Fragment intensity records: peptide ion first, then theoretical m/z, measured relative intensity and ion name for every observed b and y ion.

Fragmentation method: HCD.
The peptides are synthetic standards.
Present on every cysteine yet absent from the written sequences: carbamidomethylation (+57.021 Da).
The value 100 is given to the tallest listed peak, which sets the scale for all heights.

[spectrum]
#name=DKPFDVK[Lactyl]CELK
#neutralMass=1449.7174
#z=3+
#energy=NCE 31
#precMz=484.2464
|Peak|mass|RelativeIntensity %|ion|
|:-:|:-:|:-:|:-:|
|1|147.113|100|y1|
|2|244.129|40|b2|
|3|260.197|48|y2|
|4|302.142|6|b5++|
|5|351.676|3|b6++|
|6|451.735|2|b7++|
|7|488.250|11|b4|
|8|555.779|1|y8++|
|9|603.277|84|b5|
|10|652.813|1|b10++|
|11|702.346|19|b6|
|12|749.386|3|y5|
|13|902.462|7|b7|

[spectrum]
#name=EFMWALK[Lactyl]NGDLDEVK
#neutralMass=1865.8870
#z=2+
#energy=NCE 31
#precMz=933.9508
|Peak|mass|RelativeIntensity %|ion|
|:-:|:-:|:-:|:-:|
|1|147.113|17|y1|
|2|246.181|16|y2|
|3|277.118|100|b2|
|4|375.224|8|y3|
|5|408.159|32|b3|
|6|490.251|17|y4|
|7|545.275|1|y9++|
|8|594.238|9|b4|
|9|601.817|3|y10++|
|10|603.335|22|y5|
|11|665.275|17|b5|
|12|718.362|6|y6|
|13|730.375|3|y12++|
|14|775.383|22|y7|
|15|778.359|6|b6|
|16|811.364|1|b13++|
|17|889.426|49|y8|
|18|978.475|2|b7|
|19|1089.542|40|y9|
|20|1092.518|1|b8|
|21|1202.626|41|y10|
|22|1264.567|1|b10|
|23|1273.663|40|y11|
|24|1459.743|12|y12|
|25|1590.783|1|y13|

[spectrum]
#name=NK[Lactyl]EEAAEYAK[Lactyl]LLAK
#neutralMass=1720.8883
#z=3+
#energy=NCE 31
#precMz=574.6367
|Peak|mass|RelativeIntensity %|ion|
|:-:|:-:|:-:|:-:|
|1|147.113|26|y1|
|2|218.150|27|y2|
|3|287.129|2|b4++|
|4|315.166|22|b2|
|5|322.648|2|b5++|
|6|322.721|1|y5++|
|7|331.234|14|y3|
|8|358.167|7|b6++|
|9|358.239|7|y6++|
|10|422.688|1|b7++|
|11|439.771|11|y7++|
|12|444.209|14|b3|
|13|444.318|13|y4|
|14|504.219|3|b8++|
|15|573.251|16|b4|
|16|575.329|100|y10++|
|17|639.796|4|b10++|
|18|644.289|28|b5|
|19|644.434|22|y5|
|20|696.338|5|b11++|
|21|715.326|16|b6|
|22|715.471|31|y6|
|23|752.880|1|b12++|
|24|844.368|10|b7|
|25|878.535|19|y7|
|26|1007.432|2|b8|
|27|1007.577|3|y8|
|28|1078.469|5|b9|
|29|1078.614|1|y9|
|30|1278.585|2|b10|
|31|1391.669|1|b11|

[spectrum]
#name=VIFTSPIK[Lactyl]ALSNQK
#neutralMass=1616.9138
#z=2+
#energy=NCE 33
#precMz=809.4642
|Peak|mass|RelativeIntensity %|ion|
|:-:|:-:|:-:|:-:|
|1|147.113|12|y1|
|2|213.160|65|b2|
|3|275.171|6|y2|
|4|360.228|16|b3|
|5|389.214|10|y3|
|6|461.276|9|b4|
|7|476.246|35|y4|
|8|487.287|4|y8++|
|9|535.814|40|y9++|
|10|579.330|9|y10++|
|11|589.330|23|y5|
|12|645.361|4|b6|
|13|660.367|39|y6|
|14|860.484|33|y7|
|15|973.568|8|y8|
|16|1070.620|100|y9|
|17|1157.652|53|y10|
|18|1258.700|32|y11|
|19|1405.769|33|y12|

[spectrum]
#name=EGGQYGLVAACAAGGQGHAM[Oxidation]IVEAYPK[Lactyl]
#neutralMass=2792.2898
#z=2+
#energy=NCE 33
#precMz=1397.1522
|Peak|mass|RelativeIntensity %|ion|
|:-:|:-:|:-:|:-:|
|1|219.134|21|y1|
|2|316.187|100|y2|
|3|372.151|4|b4|
|4|479.250|11|y3|
|5|535.215|2|b5|
|6|592.236|2|b6|
|7|705.320|4|b7|
|8|804.389|3|b8|
|9|1362.611|2|b15|

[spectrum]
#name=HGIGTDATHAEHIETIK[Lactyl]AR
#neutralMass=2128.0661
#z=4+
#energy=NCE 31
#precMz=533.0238
|Peak|mass|RelativeIntensity %|ion|
|:-:|:-:|:-:|:-:|
|1|175.119|68|y1|
|2|187.124|2|y4+++|
|3|195.088|62|b2|
|4|223.640|1|y3++|
|5|246.156|18|y2|
|6|291.138|2|b6++|
|7|308.172|13|b3|
|8|326.656|1|b7++|
|9|377.180|1|b8++|
|10|409.855|19|b12+++|
|11|445.709|10|b9++|
|12|446.272|51|y3|
|13|459.581|10|y11+++|
|14|466.241|15|b5|
|15|481.228|22|b10++|
|16|490.564|18|b14+++|
|17|493.263|19|y12+++|
|18|516.943|19|y13+++|
|19|545.749|35|b11++|
|20|559.356|14|y4|
|21|581.268|31|b6|
|22|584.820|1|y9++|
|23|588.967|5|y15+++|
|24|614.279|100|b12++|
|25|620.338|29|y10++|
|26|652.305|27|b7|
|27|660.404|97|y5|
|28|664.676|6|y18+++|
|29|688.868|31|y11++|
|30|735.342|18|b14++|
|31|739.392|14|y12++|
|32|753.353|23|b8|
|33|774.910|9|y13++|
|34|789.446|70|y6|
|35|890.411|13|b9|
|36|902.531|23|y7|
|37|911.458|30|y16++|
|38|961.449|5|b10|
|39|1090.491|10|b11|
|40|1168.632|4|y9|
|41|1227.550|2|b12|

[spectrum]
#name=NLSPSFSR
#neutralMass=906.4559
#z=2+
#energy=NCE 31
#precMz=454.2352
|Peak|mass|RelativeIntensity %|ion|
|:-:|:-:|:-:|:-:|
|1|175.119|14|y1|
|2|228.134|44|b2|
|3|262.151|6|y2|
|4|297.156|21|y5++|
|5|315.166|9|b3|
|6|340.672|4|y6++|
|7|397.214|8|y7++|
|8|409.219|5|y3|
|9|412.219|1|b4|
|10|496.251|9|y4|
|11|499.251|1|b5|
|12|593.304|86|y5|
|13|646.320|6|b6|
|14|680.336|100|y6|

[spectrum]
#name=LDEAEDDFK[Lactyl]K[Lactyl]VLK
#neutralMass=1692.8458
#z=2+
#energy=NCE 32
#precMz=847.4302
|Peak|mass|RelativeIntensity %|ion|
|:-:|:-:|:-:|:-:|
|1|147.113|60|y1|
|2|229.118|100|b2|
|3|260.197|35|y2|
|4|358.161|49|b3|
|5|359.265|46|y3|
|6|429.198|25|b4|
|7|511.300|5|y7++|
|8|558.241|16|b5|
|9|559.381|31|y4|
|10|568.243|5|b9++|
|11|668.301|6|b10++|
|12|673.268|8|b6|
|13|733.375|7|y11++|
|14|759.497|24|y5|
|15|788.294|1|b7|
|16|906.566|14|y6|
|17|1021.593|11|y7|
|18|1136.620|43|y8|
|19|1265.662|21|y9|
|20|1335.595|2|b10|
|21|1336.699|21|y10|
|22|1580.769|7|y12|

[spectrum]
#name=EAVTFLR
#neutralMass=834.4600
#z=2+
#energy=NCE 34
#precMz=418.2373
|Peak|mass|RelativeIntensity %|ion|
|:-:|:-:|:-:|:-:|
|1|175.119|100|y1|
|2|201.087|15|b2|
|3|288.203|31|y2|
|4|435.271|39|y3|
|5|536.319|56|y4|
|6|635.388|24|y5|
|7|706.425|6|y6|

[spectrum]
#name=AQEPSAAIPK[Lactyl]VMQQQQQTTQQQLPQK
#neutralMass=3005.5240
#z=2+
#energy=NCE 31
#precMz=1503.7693
|Peak|mass|RelativeIntensity %|ion|
|:-:|:-:|:-:|:-:|
|1|147.113|2|y1|
|2|200.103|12|b2|
|3|275.171|6|y2|
|4|329.146|14|b3|
|5|372.224|98|y3|
|6|485.308|27|y4|
|7|513.230|3|b5|
|8|584.267|12|b6|
|9|613.367|6|y5|
|10|655.305|64|b7|
|11|741.425|24|y6|
|12|768.389|100|b8|
|13|869.484|7|y7|
|14|970.532|13|y8|
|15|1065.557|3|b10|
|16|1071.579|13|y9|
|17|1120.079|33|y18++|
|18|1164.626|14|b11|
|19|1199.638|6|y10|
|20|1327.696|16|y11|
|21|1423.725|1|b13|
|22|1455.755|3|y12|
|23|1583.814|7|y13|
|24|1711.872|2|y14|
|25|1807.901|2|b16|
|26|1842.913|5|y15|
|27|1941.981|4|y16|

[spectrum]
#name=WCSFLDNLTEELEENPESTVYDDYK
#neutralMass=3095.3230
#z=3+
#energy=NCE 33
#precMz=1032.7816
|Peak|mass|RelativeIntensity %|ion|
|:-:|:-:|:-:|:-:|
|1|147.113|54|y1|
|2|310.176|60|y2|
|3|347.117|32|b2|
|4|540.230|31|y4|
|5|560.246|22|y9++|
|6|694.302|19|b5|
|7|703.293|100|y5|
|8|802.362|35|y6|
|9|903.409|33|y7|
|10|990.441|32|y8|
|11|1216.537|71|y10|

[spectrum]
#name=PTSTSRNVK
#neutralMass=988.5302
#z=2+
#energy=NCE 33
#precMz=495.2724
|Peak|mass|RelativeIntensity %|ion|
|:-:|:-:|:-:|:-:|
|1|147.113|36|y1|
|2|199.108|100|b2|
|3|246.181|17|y2|
|4|744.363|10|b7|
|5|892.485|51|y8|